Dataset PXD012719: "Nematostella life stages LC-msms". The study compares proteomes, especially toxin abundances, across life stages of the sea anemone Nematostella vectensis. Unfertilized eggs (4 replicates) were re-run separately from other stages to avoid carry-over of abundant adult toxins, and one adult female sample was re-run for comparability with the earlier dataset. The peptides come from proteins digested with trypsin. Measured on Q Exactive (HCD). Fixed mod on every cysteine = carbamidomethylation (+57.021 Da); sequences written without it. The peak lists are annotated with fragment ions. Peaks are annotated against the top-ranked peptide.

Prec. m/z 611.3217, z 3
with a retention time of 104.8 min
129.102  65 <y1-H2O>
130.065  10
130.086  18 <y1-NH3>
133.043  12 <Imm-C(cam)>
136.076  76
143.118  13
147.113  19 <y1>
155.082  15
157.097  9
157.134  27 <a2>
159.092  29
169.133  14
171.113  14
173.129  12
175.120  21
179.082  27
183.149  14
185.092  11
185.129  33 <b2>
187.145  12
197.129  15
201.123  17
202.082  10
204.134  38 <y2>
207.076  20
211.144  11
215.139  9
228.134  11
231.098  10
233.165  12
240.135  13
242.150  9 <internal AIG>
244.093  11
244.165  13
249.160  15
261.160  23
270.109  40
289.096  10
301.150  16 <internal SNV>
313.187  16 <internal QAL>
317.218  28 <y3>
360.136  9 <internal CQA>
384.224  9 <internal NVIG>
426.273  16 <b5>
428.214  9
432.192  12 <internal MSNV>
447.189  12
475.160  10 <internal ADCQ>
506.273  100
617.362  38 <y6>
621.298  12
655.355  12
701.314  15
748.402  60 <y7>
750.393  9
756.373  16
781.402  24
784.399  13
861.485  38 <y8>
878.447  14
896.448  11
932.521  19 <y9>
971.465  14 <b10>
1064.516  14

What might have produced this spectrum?
LAIGAADCQALMSNVIGK
Reliability: confident, 99%